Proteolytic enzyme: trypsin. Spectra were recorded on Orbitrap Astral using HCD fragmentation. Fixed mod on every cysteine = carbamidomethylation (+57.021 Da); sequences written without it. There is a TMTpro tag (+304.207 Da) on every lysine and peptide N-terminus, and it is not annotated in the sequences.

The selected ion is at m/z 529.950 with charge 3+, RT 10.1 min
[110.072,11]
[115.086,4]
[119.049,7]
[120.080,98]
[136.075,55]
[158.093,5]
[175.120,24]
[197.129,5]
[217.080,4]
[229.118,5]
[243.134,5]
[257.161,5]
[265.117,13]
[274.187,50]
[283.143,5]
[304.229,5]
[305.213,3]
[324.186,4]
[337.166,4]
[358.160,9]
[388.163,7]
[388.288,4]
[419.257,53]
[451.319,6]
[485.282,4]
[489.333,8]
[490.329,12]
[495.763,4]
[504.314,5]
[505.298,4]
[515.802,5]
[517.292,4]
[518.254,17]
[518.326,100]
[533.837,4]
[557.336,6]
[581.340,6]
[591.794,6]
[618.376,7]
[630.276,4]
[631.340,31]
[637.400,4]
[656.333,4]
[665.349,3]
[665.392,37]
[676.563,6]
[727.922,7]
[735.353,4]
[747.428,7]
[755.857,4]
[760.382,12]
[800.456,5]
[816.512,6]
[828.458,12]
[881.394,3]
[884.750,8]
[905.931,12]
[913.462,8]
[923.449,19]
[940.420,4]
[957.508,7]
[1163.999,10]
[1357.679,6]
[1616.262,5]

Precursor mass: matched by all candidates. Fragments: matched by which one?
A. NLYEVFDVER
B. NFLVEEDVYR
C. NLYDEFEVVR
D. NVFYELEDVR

It's D: NVFYELEDVR. Ion matches (b and y): 3 for A, 2 for B, 3 for C and 11 for D.

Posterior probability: 0.99
Peak assignments: 120.080 -> immonium F | 136.075 -> immonium Y | 158.093 -> y1-NH3 | 175.120 -> y1 | 243.134 -> int EL | 257.161 -> y2-NH3 | 274.187 -> y2 | 305.213 -> whole tag | 358.160 -> int LED | 419.257 -> b1 | 490.329 -> a2 | 518.254 -> y4 | 518.326 -> b2 | 631.340 -> y5 | 637.400 -> a3 | 665.392 -> b3 | 760.382 -> y6 | 828.458 -> b4 | 923.449 -> y7 | 957.508 -> b5